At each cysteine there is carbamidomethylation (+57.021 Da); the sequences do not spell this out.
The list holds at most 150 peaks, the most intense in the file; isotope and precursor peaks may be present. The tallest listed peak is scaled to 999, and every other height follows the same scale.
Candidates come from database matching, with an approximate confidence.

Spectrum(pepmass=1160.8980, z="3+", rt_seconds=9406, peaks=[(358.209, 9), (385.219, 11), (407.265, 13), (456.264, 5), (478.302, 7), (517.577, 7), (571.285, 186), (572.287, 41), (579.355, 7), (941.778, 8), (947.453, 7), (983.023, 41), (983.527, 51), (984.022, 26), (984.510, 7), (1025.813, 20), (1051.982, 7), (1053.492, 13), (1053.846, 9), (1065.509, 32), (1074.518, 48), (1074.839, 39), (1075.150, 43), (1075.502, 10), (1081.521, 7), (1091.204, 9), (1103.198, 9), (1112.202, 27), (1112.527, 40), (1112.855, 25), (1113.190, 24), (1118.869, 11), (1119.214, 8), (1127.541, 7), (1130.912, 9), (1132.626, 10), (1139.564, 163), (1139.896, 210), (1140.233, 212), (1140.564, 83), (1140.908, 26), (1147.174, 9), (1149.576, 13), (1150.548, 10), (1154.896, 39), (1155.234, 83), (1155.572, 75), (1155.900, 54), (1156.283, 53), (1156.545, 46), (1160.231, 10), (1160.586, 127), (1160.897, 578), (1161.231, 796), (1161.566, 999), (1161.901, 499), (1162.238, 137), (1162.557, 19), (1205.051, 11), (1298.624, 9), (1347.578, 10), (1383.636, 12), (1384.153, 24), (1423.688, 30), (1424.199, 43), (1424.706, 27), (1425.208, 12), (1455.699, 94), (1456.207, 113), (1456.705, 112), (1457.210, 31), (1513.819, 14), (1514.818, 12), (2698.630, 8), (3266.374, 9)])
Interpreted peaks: 407.27 is y3, 478.30 is y4, 579.36 is y5, 1455.70 is y26 2+, 385.22 is b3, 571.29 is b5, 1205.05 is b21 2+, 1139.56 is precursor-CH4SO 3+, 1154.90 is precursor-H2O 3+, 1160.90 is precursor 3+, 572.29 is b5 isotope, 1139.90 is precursor-CH4SO 3+ isotope, 1140.23 is precursor-CH4SO 3+ 2nd isotope, 1140.56 is precursor-CH4SO 3+ 3rd isotope, 1155.23 is precursor-H2O 3+ isotope, 1155.57 is precursor-H2O 3+ 2nd isotope, 1155.90 is precursor-H2O 3+ 3rd isotope, 1161.23 is precursor 3+ isotope, 1161.57 is precursor 3+ 2nd isotope, 1161.90 is precursor 3+ 3rd isotope, 1456.21 is y26 2+ isotope, 1456.71 is y26 2+ 2nd isotope, 1457.21 is y26 2+ 3rd isotope
Best match: LRDADPILRCEM[+15.9949]ASTGEVACFGEGIHTAFLK, low, 60%
Precursor neutral mass: 3479.672 Da

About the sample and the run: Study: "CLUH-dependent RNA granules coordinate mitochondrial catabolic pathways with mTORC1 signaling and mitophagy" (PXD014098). The sample was taken from Mus musculus. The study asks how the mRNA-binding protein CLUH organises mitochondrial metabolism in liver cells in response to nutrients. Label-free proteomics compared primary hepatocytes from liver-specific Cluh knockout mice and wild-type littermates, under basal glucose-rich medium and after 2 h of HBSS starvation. Conditions of this sample: material: primary hepatocytes; genotype: liver-specific Cluh knockout. Protease: trypsin. Instrument and fragmentation method: Q Exactive, HCD.